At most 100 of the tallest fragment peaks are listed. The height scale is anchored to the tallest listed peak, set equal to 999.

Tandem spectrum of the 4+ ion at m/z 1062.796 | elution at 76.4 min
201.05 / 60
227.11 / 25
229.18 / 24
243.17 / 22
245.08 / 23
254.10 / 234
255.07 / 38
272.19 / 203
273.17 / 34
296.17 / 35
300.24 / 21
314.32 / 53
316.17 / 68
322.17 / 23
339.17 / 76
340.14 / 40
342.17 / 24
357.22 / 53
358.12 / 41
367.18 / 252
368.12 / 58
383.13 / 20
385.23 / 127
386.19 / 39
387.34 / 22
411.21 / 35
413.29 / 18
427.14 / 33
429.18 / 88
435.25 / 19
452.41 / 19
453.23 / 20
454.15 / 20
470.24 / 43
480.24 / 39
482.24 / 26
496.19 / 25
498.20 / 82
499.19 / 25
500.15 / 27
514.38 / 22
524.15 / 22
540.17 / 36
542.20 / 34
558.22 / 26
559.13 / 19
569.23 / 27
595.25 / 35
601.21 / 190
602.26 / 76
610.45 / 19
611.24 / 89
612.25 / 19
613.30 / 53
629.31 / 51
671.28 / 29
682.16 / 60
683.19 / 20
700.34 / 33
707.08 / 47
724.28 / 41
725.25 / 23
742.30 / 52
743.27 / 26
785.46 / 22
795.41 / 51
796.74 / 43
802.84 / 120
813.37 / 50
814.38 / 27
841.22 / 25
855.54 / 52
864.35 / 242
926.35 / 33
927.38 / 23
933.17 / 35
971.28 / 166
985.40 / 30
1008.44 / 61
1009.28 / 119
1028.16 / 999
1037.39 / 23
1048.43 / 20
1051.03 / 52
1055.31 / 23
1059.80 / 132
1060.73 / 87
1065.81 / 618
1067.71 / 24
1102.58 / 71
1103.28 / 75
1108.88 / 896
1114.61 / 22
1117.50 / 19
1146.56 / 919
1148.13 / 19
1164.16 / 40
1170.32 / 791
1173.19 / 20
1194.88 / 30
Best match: ALSILDEAIELGINYLDTADLYDRGRNEEIVGDAIQNR - 99%
Chemical formula: C183H295N51O65; Explained intensity: 29%; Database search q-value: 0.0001; From protein: Uncharacterized oxidoreductase YqkF (yqkF, P54569); Species: Bacillus subtilis; Order not shown by the fragments: A1-S3, E10-D20, L21-D23, R24-E28, I30-D33, A34-R38
Ion assignments:
601.21  y(5)+
985.40  y(9)+
1114.61  y(10)+
864.35  y(15)++
272.19  b(3)+
385.23  b(4)+
498.20  b(5)+
613.30  b(6)+
742.30  b(7)+
813.37  b(8)+
926.35  b(9)+
1065.81  b(20)++
254.10  b(3)-H2O+
367.18  b(4)-H2O+
795.41  b(8)-H2O+
1059.80  y(18)++ or y(28)-NH3+++
368.12  b(4)-H2O+ isotope
386.19  b(4)+ isotope
499.19  b(5)+ isotope
602.26  y(5)+ isotope
743.27  b(7)+ isotope
814.38  b(8)+ isotope
927.38  b(9)+ isotope

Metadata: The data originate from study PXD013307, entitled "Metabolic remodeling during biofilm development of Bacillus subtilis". Taxonomy: Bacillus subtilis subsp. subtilis NCIB 3610 = ATCC 6051 = DSM 10. Recorded for this sample: strain: NCIB 3610; material: pellicle biofilm cells; time: 28 h. enzyme=trypsin. Fragmented by HCD. The fragment scans are low resolution (about ±0.5 m/z).